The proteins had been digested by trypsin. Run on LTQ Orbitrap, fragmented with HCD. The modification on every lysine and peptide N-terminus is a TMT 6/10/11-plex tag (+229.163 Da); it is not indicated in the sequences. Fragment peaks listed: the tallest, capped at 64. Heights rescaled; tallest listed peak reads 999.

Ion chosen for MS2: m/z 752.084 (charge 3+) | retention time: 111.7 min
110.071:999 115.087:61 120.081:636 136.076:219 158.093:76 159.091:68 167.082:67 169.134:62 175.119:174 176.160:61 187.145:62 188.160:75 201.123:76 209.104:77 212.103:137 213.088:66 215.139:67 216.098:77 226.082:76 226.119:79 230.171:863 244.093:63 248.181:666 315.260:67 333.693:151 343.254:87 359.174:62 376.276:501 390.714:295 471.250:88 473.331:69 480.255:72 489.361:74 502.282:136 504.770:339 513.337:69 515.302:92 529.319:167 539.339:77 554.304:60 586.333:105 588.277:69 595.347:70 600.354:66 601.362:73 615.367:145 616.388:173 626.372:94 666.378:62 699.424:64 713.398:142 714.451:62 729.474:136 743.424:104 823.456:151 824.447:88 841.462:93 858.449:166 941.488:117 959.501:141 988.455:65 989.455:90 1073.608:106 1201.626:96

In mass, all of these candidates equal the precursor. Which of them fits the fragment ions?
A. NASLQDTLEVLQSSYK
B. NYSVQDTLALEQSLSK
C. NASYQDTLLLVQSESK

A, which is NASLQDTLEVLQSSYK. Series b and y, matched ions: 11 for A, 1 for B and 2 for C.

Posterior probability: 0.99
Fragment matches:
136.08  imm. Y
230.17  whole tag
376.28  y1
502.28  b3
539.34  y2
615.37  b4
626.37  y3
713.40  y4
743.42  b5
823.46  y5-H2O
841.46  y5
858.45  b6
941.49  b7-H2O
959.50  b7
1201.63  b9